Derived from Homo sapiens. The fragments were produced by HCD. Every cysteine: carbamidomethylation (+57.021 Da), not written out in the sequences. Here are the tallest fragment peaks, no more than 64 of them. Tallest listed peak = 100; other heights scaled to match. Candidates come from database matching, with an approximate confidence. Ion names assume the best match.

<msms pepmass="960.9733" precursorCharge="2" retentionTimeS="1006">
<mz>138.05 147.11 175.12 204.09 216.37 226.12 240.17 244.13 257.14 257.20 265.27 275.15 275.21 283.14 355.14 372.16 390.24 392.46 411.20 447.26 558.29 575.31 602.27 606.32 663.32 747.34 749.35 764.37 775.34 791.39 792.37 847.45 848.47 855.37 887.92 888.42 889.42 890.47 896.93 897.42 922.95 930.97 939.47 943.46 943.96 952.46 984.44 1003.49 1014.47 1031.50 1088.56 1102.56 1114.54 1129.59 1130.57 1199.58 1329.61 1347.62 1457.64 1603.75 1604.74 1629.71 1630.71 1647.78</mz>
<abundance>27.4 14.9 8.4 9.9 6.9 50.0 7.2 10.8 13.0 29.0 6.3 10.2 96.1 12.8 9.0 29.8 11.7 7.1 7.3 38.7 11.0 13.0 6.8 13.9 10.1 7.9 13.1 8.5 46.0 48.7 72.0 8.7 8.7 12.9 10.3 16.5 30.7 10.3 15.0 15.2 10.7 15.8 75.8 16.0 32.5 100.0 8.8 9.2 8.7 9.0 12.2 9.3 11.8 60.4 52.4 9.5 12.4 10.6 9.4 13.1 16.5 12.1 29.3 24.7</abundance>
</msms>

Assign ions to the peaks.
ion	m/z
precursor-NH3(2+)	952.46
y2	275.21
b6	792.37
y11	1129.59
b10	1130.57
y7	791.39
b6-NH3	775.34
y4	447.26
b7	889.42
b3	372.16
y2-H2O	257.20
y15-NH3	1647.78
b16(2+) M+1	888.42
y1	147.11
y5	575.31
b2	257.14
b12-NH3	1329.61
b15-NH3	1629.71
y3	390.24
y5-NH3	558.29
internal-DK	244.13
b16(2+)	887.92
y8	890.47
b5	663.32
b11-H2O	1199.58
b13-NH3	1457.64
a10	1102.56
a9	1003.49
b3-NH3	355.14
b9	1031.50
b9-NH3	1014.47
a6	764.37

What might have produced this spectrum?
* (carb)-GRDKYEPAAVSEQGDKK (confidence 99%)

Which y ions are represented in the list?
y1, y2, y3, y4, y5, y7, y8 and y11.